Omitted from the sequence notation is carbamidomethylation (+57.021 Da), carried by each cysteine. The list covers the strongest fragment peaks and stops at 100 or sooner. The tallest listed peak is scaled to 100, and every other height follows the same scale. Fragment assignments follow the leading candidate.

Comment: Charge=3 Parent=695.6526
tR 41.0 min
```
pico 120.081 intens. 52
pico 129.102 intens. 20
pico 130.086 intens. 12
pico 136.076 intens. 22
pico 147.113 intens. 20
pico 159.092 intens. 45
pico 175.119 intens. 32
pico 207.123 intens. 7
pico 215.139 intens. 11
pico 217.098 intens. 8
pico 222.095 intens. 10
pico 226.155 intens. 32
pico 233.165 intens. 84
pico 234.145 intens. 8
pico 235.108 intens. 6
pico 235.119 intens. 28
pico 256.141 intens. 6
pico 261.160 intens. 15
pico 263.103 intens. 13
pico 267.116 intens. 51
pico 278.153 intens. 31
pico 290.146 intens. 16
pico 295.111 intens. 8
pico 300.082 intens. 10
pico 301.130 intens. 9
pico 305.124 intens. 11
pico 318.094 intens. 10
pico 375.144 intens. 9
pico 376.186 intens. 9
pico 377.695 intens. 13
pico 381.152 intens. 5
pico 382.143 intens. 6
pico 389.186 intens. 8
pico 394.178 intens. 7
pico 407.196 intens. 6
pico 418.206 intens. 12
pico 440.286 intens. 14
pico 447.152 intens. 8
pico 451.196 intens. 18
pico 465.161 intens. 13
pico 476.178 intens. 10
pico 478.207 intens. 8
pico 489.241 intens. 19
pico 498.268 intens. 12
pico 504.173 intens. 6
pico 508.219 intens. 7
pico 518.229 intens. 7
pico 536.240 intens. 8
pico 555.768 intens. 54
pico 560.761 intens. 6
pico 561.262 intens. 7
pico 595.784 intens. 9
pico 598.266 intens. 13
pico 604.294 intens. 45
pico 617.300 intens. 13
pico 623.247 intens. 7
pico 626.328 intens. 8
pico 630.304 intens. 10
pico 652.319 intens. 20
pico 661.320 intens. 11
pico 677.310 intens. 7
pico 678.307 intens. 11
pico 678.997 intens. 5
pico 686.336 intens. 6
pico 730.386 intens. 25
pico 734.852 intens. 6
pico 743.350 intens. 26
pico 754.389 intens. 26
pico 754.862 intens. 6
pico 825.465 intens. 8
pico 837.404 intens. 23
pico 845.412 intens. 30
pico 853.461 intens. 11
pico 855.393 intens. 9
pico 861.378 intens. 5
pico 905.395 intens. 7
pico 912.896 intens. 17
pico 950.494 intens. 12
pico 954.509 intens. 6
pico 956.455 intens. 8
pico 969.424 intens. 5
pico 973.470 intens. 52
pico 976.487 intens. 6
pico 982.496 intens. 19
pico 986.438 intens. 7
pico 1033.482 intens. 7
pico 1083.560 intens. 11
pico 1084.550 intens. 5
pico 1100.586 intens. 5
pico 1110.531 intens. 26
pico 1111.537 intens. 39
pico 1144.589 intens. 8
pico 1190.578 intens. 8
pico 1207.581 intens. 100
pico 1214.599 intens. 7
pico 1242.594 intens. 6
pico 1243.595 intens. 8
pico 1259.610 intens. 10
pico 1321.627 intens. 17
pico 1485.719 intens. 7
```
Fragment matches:
175.119: y1 +R
290.146: y2 +D
418.206: y3 +Q
489.241: y4 +A
617.300: y5 +Q
730.386: y6 +L
845.412: y7 +D
973.470: y8 +Q
1110.531: y9 +H
555.768: y9^2
1207.581: y10 +P
604.294: y10^2
1321.627: y11 +N
661.320: y11^2
855.393: y14^2 +SDW
912.896: y15^2 +D
986.438: y16^2 +F
261.160: b2 +IF
376.186: b3 +D
595.784: y10-NH3^2
233.165: a2
207.123: int(PH-CO)
235.108: int(FD-CO)
235.119: int(PH)
263.103: int(FD)
300.082: int(DSD-H2O)
301.130: int(WN)
318.094: int(DSD)
381.152: int(HQD)
465.161: int(FDSD)
478.207: int(PHQD)
504.173: int(DSDW)
120.081: immonium F
159.092: immonium W
Shortlist:
1. IFDSDWNPHQDLQAQDR: 0.99
Modified residues: none | Elemental formula: C90H129N27O31 | Calculated mass: 2083.9348 Da | Matched intensity: 51% | Measured neutral mass: 2083.936 Da | Order not shown by the fragments: S4-W6

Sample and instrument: Sample: Homo sapiens. Conditions of this sample: clinical group: histologically normal; time: adult; material: monocytes; extract: basic reversed-phase peptide fractionation; method: basic reversed-phase fractionation, LTQ Orbitrap Elite; fraction: 12. The technique used to fragment the peptides was HCD.